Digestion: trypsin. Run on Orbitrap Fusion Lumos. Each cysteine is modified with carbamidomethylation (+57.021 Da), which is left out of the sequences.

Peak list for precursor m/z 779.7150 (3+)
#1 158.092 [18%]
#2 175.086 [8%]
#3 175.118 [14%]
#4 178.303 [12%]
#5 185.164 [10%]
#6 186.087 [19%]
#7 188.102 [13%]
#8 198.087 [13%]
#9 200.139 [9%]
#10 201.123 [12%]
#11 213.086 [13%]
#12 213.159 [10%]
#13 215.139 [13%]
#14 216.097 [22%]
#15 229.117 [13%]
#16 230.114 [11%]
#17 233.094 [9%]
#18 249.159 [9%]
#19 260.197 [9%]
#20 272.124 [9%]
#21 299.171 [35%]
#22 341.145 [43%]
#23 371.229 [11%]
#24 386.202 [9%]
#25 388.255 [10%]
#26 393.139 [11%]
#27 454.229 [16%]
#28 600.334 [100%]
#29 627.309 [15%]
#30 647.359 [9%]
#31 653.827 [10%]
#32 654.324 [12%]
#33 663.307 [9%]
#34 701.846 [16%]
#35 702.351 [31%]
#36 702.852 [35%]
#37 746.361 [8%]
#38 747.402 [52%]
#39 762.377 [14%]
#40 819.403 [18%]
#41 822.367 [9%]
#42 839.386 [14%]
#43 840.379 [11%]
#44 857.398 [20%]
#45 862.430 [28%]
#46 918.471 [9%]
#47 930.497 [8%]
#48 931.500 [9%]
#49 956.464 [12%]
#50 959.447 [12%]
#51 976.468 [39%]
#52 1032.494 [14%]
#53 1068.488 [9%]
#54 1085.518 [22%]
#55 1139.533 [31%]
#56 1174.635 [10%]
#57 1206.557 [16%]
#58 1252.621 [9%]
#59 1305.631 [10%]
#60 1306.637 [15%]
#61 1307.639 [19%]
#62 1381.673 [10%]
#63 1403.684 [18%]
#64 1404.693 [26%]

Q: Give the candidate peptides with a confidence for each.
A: NALAQETEVELYNDFPDQIK (confidence 0.99)

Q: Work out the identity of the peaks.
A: 260.20 y2+; 388.26 y3+; 600.33 y5+; 747.40 y6+; 862.43 y7+; 976.47 y8+; 1139.53 y9+; 1252.62 y10+; 1381.67 y11+; 186.09 b2+; 299.17 b3+; 627.31 b6+; 857.40 b8+; 956.46 b9+; 1085.52 b10+; 371.23 y3-NH3+; 959.45 y8-NH3+; 839.39 b8-H2O+; 840.38 b8-NH3+; 1068.49 b10-NH3+; 158.09 a2+; 201.12 EV-CO internal; 213.09 PD internal; 229.12 EV internal; 341.15 PDQ internal; 393.14 YND internal; 454.23 PDQI internal

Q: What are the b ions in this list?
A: b2, b3, b6, b8, b9 and b10.

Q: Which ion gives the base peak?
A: m/z 600.334 corresponds to y5+, i.e. the last 5 residues (PDQIK), charge 1+.

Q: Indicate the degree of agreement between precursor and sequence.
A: Error in ppm: +2.5 (calculated m/z 779.7130).

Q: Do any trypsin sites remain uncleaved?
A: None present.